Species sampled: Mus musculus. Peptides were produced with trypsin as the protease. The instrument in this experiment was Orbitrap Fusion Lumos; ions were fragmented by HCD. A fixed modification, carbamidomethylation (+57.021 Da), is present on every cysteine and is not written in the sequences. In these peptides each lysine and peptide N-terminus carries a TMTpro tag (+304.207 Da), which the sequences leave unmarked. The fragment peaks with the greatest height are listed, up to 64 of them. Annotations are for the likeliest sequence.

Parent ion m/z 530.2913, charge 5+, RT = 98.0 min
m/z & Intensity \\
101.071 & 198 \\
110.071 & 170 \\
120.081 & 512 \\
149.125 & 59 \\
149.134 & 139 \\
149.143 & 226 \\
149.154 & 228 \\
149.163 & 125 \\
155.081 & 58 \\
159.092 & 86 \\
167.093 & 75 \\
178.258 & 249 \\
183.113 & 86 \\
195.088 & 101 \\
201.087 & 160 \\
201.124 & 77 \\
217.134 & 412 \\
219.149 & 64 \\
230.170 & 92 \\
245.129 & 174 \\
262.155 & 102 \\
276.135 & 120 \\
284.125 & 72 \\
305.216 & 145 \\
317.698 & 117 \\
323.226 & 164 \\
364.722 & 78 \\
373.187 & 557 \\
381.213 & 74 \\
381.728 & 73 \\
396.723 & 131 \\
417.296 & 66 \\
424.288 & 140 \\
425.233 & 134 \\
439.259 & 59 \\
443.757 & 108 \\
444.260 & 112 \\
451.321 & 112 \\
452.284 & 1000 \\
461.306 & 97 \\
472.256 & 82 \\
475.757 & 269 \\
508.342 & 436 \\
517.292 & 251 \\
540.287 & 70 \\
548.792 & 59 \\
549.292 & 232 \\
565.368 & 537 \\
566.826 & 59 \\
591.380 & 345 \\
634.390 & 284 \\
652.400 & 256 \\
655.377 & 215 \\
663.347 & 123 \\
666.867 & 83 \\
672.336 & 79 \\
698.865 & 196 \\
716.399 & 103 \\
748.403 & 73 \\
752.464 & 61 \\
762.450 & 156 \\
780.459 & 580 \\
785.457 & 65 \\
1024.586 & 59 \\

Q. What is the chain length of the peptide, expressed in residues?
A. The peptide is 18 residues long.

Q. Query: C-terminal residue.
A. K, that is, lysine.

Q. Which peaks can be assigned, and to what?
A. 451.32 (y1 +K); 508.34 (y2 +G); 655.38 (y3 +M[+15.9949]); 396.72 (y4^2+ +H); 425.23 (y5^2+ +G); 475.76 (y6^2+ +T); 549.29 (y7^2+ +F); 663.35 (y9^2+ +EV); 698.87 (y10^2+ +A); 748.40 (y11^2+ +V); 452.28 (b1 +F); 565.37 (b2 +L); 652.40 (b3 +S); 780.46 (b4 +Q); 1024.59 (b6 +PF); 591.38 (y3-CH4SO); 364.72 (y4-CH4SO^2+); 785.46 (y5-CH4SO); 443.76 (y6-CH4SO^2+); 517.29 (y7-CH4SO^2+); 540.29 (y7-H2O^2+); 666.87 (y10-CH4SO^2+); 716.40 (y11-CH4SO^2+); 634.39 (b3-H2O); 762.45 (b4-H2O); 424.29 (a1); 752.46 (a4); 167.09 (int GH-CO); 183.11 (int LS-H2O); 195.09 (int GH); 201.09 (int AE); 201.12 (int LS); 217.13 (int PF-CO); 245.13 (int PF); 276.14 (int FQ); 373.19 (int QPF); 472.26 (int PFQV); 672.34 (int PFQVAE); 101.07 (imm. Q); 110.07 (imm. H); 120.08 (imm. F); 305.22 (intact tag); 444.26 (y6-CH4SO^2+ iso1)

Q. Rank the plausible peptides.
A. FLSQPFQVAEVFTGHM[+15.9949]GK
Reliability: 0.99
Competing matches: -

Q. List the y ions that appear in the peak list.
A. y1, y2, y3, y4, y5, y6, y7, y9, y10 and y11.